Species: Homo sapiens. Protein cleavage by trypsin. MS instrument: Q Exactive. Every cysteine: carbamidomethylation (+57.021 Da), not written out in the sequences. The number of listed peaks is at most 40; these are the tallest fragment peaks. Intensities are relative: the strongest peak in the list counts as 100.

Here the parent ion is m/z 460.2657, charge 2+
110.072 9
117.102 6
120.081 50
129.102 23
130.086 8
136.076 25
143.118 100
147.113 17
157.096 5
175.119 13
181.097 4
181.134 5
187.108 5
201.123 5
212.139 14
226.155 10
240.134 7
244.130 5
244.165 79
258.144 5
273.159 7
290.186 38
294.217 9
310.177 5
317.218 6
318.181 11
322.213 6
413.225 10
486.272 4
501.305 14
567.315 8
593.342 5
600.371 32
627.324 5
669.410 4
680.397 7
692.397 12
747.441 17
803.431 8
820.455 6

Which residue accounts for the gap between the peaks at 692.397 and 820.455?
Between the peaks lies a gap of 128.058, matching glutamine (Q), for which the residue mass is 128.059.

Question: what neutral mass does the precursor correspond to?
It comes to 918.517 Da, via (m/z − 1.00728) × 2.

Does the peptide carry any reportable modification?
Modifications to report: none.

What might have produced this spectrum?
VQDFLGLK
Posterior probability: 90%
Other possibilities: VQDFLGIK (10%)
The I/L forms fit the peaks equally well.

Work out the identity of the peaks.
120.081 (F immonium); 129.102 (y1-H2O); 130.086 (y1-NH3); 147.113 (y1); 317.218 (y3); 692.397 (y6); 803.431 (y7-NH3); 820.455 (y7)

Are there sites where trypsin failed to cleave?
No site was missed.

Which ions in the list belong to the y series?
y1, y3, y6 and y7.